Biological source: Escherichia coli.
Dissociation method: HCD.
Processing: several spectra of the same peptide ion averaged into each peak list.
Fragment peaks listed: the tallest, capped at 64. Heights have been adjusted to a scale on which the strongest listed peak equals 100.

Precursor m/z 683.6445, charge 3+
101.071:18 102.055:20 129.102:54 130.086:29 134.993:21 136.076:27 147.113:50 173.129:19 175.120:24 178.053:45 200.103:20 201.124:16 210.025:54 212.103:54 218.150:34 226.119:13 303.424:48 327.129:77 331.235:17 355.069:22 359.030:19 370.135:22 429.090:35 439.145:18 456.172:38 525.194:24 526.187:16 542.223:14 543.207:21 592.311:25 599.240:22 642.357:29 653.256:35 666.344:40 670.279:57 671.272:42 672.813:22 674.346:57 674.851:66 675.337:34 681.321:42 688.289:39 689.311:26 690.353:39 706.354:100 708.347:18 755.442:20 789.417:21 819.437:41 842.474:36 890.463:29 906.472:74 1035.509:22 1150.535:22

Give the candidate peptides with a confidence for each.
QSNGETAPNDESINNM(+15.99)LAK
Confidence: 0.99

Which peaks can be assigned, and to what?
{"a1": 101.071, "immonium E": 102.055, "y1-H2O": 129.102, "y1-NH3": 130.086, "y1": 147.113, "y2-NH3": 201.124, "int PN": 212.103, "y2": 218.150, "int PND": 327.129, "y3": 331.235, "b4-NH3": 370.135, "int PNDE": 456.172, "int PNDES": 543.207, "y5": 592.311, "b6-H2O": 599.240, "y6-CH4SO": 642.357, "b7-H2O": 670.279, "b7-NH3": 671.272, "y12-NH3²⁺": 672.813, "y12²⁺": 681.321, "b7": 688.289, "y6": 706.354, "y7-CH4SO": 755.442, "y7": 819.437, "y8-CH4SO": 842.474, "y8": 906.472, "y9": 1035.509, "y10": 1150.535}

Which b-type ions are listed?
b7.

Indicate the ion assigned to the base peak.
For m/z 706.354, the assignment is y6: the last 6 residues (NNMLAK), charge 1+.